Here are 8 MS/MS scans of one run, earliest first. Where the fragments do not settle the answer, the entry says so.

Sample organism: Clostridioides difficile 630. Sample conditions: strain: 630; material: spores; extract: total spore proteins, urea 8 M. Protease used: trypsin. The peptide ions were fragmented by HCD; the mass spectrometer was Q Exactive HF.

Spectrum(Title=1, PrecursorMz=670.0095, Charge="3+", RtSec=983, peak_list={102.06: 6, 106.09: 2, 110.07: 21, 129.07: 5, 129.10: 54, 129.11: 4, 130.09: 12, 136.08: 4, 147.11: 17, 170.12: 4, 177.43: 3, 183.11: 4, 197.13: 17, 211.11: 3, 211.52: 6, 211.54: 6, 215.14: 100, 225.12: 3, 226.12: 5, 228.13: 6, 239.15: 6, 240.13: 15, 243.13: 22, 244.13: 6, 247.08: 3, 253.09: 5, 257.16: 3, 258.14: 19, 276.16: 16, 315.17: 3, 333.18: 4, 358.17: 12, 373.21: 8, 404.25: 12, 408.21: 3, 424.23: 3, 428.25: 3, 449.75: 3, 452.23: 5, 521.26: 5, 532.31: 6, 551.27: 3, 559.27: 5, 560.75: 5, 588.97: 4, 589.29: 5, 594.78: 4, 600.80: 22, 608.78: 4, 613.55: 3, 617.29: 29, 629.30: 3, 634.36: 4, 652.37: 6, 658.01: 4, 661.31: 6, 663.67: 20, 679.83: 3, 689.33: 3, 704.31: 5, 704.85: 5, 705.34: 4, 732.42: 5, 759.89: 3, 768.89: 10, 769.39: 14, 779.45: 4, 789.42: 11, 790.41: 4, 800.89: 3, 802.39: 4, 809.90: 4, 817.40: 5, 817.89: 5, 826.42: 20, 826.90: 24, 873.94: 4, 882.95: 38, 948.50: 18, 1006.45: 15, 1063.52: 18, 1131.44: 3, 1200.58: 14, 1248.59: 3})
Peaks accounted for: {"y1": 147.11, "y2": 276.16, "y3": 404.25, "y4": 532.31, "y6": 732.42, "y8": 948.50, "y9": 1063.52, "y10": 1200.58, "y10²⁺": 600.80, "y12²⁺": 704.85, "y13²⁺": 768.89, "y14³⁺": 551.27, "y15²⁺": 882.95, "y15³⁺": 588.97, "b2": 243.13, "b14²⁺": 802.39, "y1-H2O": 129.10, "y1-NH3": 130.09, "y2-H2O": 258.14, "y13-H2O²⁺": 759.89, "y14-H2O²⁺": 817.40, "y14-NH3²⁺": 817.89, "y15-H2O²⁺": 873.94, "b2-H2O": 225.12, "b6-H2O": 652.37, "b7-H2O": 789.42, "b7-NH3": 790.41, "b9-H2O²⁺": 521.26, "b11-H2O²⁺": 629.30, "b12-H2O²⁺": 679.83, "a1": 102.06, "a2": 215.14, "parent-H2O³⁺": 663.67, "int. VQ": 228.13, "int. DK": 244.13, "int. HD": 253.09, "int. QK": 257.16, "int. DKA": 315.17, "int. IDKA": 428.25, "int. DKAH": 452.23, "imm. H": 110.07, "y13²⁺+i": 769.39}
Peptide: EIIDKAHHDSETVQKEK isolated at M+1
How sure: firm, 99%
Mods: none | Monoisotopic mass: 2006.0069 Da | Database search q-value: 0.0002 | Stretches of unproven order: E1-I2, A6-H7, S10-E11, T12-V13

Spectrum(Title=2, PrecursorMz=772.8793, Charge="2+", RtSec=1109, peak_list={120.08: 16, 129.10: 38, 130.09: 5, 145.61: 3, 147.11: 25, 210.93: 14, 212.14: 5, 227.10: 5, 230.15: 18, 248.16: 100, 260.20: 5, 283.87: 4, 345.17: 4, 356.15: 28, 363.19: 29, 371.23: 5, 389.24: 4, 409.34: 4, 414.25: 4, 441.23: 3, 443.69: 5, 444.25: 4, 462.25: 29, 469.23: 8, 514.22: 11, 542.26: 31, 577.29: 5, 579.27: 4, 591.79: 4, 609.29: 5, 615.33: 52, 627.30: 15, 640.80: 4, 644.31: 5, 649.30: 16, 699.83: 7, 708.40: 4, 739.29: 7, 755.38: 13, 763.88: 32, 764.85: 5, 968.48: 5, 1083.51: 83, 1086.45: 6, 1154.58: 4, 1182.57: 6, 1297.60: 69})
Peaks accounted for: {"y1": 147.11, "y2": 248.16, "y3": 363.19, "y4": 462.25, "y5": 577.29, "y12²⁺": 644.31, "b3": 414.25, "b9": 968.48, "b10": 1083.51, "b10²⁺": 542.26, "b11": 1182.57, "b11²⁺": 591.79, "b12": 1297.60, "b12²⁺": 649.30, "b13²⁺": 699.83, "y1-H2O": 129.10, "y1-NH3": 130.09, "y3-H2O": 345.17, "y4-H2O": 444.25, "b12-NH3²⁺": 640.80, "a2": 230.15, "a11": 1154.58, "parent-H2O²⁺": 763.88}
Peptide: KEREN(-nh3)GGTLDVDTK
How sure: fair, 65%

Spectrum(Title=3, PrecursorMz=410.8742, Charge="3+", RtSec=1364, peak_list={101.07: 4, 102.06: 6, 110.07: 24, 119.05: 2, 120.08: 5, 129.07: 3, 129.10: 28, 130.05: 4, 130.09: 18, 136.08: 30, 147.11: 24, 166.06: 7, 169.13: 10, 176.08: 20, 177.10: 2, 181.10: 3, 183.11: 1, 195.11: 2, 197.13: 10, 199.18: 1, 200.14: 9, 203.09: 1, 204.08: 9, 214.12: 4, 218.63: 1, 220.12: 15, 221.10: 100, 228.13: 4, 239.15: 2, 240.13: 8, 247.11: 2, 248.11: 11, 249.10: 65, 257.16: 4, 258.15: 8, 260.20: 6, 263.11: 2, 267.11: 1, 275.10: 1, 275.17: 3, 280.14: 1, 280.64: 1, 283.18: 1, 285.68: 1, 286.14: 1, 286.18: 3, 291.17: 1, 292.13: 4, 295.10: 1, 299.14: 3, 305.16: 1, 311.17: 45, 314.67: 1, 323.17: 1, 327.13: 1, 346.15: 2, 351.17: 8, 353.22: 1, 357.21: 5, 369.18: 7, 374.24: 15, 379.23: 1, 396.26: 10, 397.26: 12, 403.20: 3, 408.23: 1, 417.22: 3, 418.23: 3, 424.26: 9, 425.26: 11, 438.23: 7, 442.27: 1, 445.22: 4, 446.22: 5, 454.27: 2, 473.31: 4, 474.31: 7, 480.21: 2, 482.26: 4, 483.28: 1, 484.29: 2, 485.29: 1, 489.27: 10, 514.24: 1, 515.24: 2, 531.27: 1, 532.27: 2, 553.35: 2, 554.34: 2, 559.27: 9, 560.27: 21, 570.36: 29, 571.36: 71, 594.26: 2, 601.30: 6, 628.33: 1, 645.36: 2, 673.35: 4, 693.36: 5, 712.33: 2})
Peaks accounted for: {"y1": 147.11, "y2": 275.17, "y3": 438.23, "y4": 601.30, "b2": 258.15, "y1-H2O": 129.10, "y1-NH3": 130.09, "y2-H2O": 257.16, "y5-H2O": 712.33, "b2-H2O": 240.13, "b3-H2O": 369.18, "b4-H2O": 482.26, "a1": 102.06, "imm. Q": 101.07, "imm. Y": 136.08}
Peptide: EKELEYYQK isolated at M+1
How sure: good, 90%
Mods: none | Monoisotopic mass: 1228.5976 Da | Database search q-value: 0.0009 | Stretches of unproven order: E1-K2, E3-E5

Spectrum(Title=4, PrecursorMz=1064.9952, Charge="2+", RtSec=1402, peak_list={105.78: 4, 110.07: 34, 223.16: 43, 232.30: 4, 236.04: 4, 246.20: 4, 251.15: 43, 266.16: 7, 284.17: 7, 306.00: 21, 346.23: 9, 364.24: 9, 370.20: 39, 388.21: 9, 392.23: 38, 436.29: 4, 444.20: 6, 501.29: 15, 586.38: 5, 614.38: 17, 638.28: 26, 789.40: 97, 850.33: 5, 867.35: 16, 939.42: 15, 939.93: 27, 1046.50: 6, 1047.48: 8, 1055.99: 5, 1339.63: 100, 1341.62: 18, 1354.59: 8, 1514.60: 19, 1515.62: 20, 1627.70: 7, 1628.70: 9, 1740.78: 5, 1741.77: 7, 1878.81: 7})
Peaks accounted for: {"y2": 284.17, "y3": 444.20, "y5": 638.28, "y7": 867.35, "y12": 1354.59, "y13": 1514.60, "y14": 1627.70, "y15": 1740.78, "y16²⁺": 939.42, "b2": 251.15, "b3": 388.21, "b4": 501.29, "b5": 614.38, "y2-H2O": 266.16, "y7-NH3": 850.33, "b3-H2O": 370.20, "a2": 223.16, "a5": 586.38, "parent-NH3²⁺": 1055.99, "int. IHL": 364.24, "imm. H": 110.07, "y16²⁺+i": 939.93, "y14+i": 1628.70}
Peptide: HIHLIC(cam)GETTVNDGHC(cam)HK isolated at M+1
How sure: firm, 99%
Mods: carbamidomethylation on C6 and carbamidomethylation on C16 | Monoisotopic mass: 2126.9738 Da | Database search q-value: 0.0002 | Stretches of unproven order: H1-I2, G7-V11, N12-D13, G14-H15, H17-K18

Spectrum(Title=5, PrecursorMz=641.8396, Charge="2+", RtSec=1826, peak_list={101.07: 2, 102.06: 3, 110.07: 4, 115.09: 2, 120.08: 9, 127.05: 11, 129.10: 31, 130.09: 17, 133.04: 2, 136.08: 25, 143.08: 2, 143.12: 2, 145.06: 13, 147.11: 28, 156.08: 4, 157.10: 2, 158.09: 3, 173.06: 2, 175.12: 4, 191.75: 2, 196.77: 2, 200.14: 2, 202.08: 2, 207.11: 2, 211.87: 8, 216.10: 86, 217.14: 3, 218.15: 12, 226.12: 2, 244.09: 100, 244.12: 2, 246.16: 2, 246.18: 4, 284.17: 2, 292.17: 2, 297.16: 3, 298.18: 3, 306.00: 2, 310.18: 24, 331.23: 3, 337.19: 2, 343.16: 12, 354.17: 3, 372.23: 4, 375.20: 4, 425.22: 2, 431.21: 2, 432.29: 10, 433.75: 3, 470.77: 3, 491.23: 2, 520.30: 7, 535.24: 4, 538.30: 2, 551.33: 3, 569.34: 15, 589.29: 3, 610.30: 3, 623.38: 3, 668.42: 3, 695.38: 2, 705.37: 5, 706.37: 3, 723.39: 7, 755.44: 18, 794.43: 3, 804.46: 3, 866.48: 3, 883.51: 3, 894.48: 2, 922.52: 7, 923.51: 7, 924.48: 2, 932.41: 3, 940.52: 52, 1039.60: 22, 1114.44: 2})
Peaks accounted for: {"y1": 147.11, "y2": 218.15, "y3": 331.23, "y4": 432.29, "y5": 569.34, "y6": 668.42, "y7": 755.44, "y8": 883.51, "y9": 940.52, "y9²⁺": 470.77, "y10": 1039.60, "y10²⁺": 520.30, "b1": 173.06, "b2": 244.09, "b3": 343.16, "y1-H2O": 129.10, "y1-NH3": 130.09, "y2-H2O": 200.14, "y5-H2O": 551.33, "y8-NH3": 866.48, "y9-H2O": 922.52, "a1": 145.06, "a2": 216.10, "int. VG": 157.10, "imm. Q": 101.07, "imm. H": 110.07}
Peptide: (cam)-DAVGQSVHTIAK
How sure: good, 85%
Mods: carbamidomethylation on the N-terminus | Monoisotopic mass: 1281.6677 Da | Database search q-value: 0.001 | Stretches of unproven order: none

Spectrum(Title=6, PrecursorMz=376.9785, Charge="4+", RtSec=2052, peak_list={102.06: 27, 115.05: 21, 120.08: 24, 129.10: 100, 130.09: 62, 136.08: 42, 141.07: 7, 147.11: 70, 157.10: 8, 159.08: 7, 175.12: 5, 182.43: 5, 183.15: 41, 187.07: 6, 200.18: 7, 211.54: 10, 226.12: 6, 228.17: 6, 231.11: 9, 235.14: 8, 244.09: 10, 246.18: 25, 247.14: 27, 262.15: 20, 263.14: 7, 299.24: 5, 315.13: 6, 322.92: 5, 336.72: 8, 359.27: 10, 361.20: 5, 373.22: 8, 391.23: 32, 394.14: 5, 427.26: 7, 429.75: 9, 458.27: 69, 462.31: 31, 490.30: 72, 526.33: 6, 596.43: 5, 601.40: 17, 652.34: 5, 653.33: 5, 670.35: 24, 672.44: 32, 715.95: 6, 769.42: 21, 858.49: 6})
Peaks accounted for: {"y1": 147.11, "y2": 246.18, "y3": 359.27, "y5": 601.40, "y6": 672.44, "y6²⁺": 336.72, "y8²⁺": 429.75, "y9²⁺": 458.27, "b2": 228.17, "b3": 391.23, "b4": 490.30, "y1-H2O": 129.10, "y1-NH3": 130.09, "b3-H2O": 373.22, "a2": 200.18, "a4": 462.31, "int. GG": 115.05, "int. VG": 157.10, "int. GE-CO": 159.08, "int. GE": 187.07, "int. VY-CO": 235.14, "int. GGE": 244.09, "int. VY": 263.14, "int. EAN": 315.13, "imm. E": 102.06, "imm. Y": 136.08}
Peptide: KVYVVGGEANKLVK isolated at M+1
How sure: firm, 99%
Mods: none | Monoisotopic mass: 1502.8821 Da | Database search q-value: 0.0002 | Stretches of unproven order: K1-V2, G7-E8, N10-K11

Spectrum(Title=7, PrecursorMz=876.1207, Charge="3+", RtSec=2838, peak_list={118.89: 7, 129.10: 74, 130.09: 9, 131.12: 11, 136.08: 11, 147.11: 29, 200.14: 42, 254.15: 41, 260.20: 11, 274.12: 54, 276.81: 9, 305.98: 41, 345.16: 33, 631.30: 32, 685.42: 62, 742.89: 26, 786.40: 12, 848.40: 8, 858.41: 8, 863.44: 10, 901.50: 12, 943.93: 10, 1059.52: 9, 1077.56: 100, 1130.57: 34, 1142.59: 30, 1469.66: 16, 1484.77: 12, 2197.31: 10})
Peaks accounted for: {"y1": 147.11, "y2": 260.20, "y7": 685.42, "y9": 901.50, "y12": 1130.57, "y15": 1484.77, "y15²⁺": 742.89, "y16²⁺": 786.40, "y22²⁺": 1077.56, "b2": 274.12, "b3": 345.16, "b11": 1142.59, "b17²⁺": 863.44, "y1-H2O": 129.10, "y1-NH3": 130.09, "int. AK": 200.14}
Peptide: LC(cam)AKPVSEGISPEKGGDTN(deam)GPTAVIK
How sure: good, 90%
Mods: carbamidomethylation on C2 and deamidation on N19 | Monoisotopic mass: 2625.3320 Da | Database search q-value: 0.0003 | Stretches of unproven order: L1-C2, P5-I10, P12-K14, G15-D17, T18-N19, G20-V24

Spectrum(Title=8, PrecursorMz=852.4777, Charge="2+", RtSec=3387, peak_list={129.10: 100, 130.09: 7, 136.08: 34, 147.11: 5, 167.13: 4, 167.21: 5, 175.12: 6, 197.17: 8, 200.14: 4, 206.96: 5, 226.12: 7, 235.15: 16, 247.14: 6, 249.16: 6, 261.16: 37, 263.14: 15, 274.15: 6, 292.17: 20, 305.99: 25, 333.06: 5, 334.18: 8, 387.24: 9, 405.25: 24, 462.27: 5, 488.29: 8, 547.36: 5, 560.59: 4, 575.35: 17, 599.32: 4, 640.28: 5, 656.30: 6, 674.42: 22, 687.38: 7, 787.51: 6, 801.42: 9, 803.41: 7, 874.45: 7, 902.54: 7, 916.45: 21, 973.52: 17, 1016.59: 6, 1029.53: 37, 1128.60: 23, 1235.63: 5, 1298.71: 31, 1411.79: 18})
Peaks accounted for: {"y1": 147.11, "y2": 261.16, "y4": 488.29, "y6": 687.38, "y7": 801.42, "y8": 916.45, "y9": 1029.53, "y10": 1128.60, "y12": 1298.71, "y13": 1411.79, "b2": 292.17, "b3": 405.25, "b4": 462.27, "b5": 575.35, "b6": 674.42, "b7": 787.51, "b8": 902.54, "b9": 1016.59, "y1-H2O": 129.10, "y1-NH3": 130.09, "y5-NH3": 599.32, "b2-H2O": 274.15, "b3-H2O": 387.24, "a5": 547.36, "int. YIG": 334.18, "imm. Y": 136.08}
Peptide: KYIGLVLDNAQNINK isolated at M+1
How sure: firm, 99%
Mods: none | Monoisotopic mass: 1701.9414 Da | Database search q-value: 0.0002 | Stretches of unproven order: K1-Y2, A10-Q11, N12-I13